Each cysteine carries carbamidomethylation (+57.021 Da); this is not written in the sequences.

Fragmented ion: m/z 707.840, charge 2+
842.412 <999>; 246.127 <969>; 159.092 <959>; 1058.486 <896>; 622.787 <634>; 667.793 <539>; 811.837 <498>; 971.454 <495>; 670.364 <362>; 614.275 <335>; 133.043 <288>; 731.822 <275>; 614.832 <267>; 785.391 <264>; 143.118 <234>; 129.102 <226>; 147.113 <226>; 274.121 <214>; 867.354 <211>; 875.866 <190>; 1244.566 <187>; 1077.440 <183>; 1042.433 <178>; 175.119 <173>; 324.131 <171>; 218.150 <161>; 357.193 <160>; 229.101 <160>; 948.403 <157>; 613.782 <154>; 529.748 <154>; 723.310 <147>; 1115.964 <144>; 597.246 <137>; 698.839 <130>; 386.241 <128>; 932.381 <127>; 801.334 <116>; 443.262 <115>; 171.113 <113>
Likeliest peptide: GIWSEGN[+0.9840]GSHTIR 99%
Mods: deamidation on N7
Calculated mass: 1413.6637 Da
Cleavages seen: 7 of 12
Marked peaks:
a2 143.118
imm(W) 159.092
b2 171.113
y1 175.119
internal WS 274.121
b3 357.193
y10^2 529.748
y11-H2O^2 613.782
y11-NH3^2 614.275
y11^2 622.787
y6 670.364
p-H2O^2 698.839
y7 785.391
y8 842.412
y9 971.454
y10 1058.486
y11 1244.566

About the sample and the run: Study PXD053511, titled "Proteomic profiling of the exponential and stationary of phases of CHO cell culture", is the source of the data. Sample organism: Cricetulus griseus. Experimental condition: strain: CHO-K1GS (non-antibody producing); material: cell pellet; medium: CD FortiCHO with 4 mM L-glutamine; treatment: cycloheximide before harvest; dose: 100 µg/ml for 5 min; time: 96 h (exponential phase). Proteolytic enzyme: trypsin. Instrument used: Orbitrap Eclipse. Fragmentation used: HCD.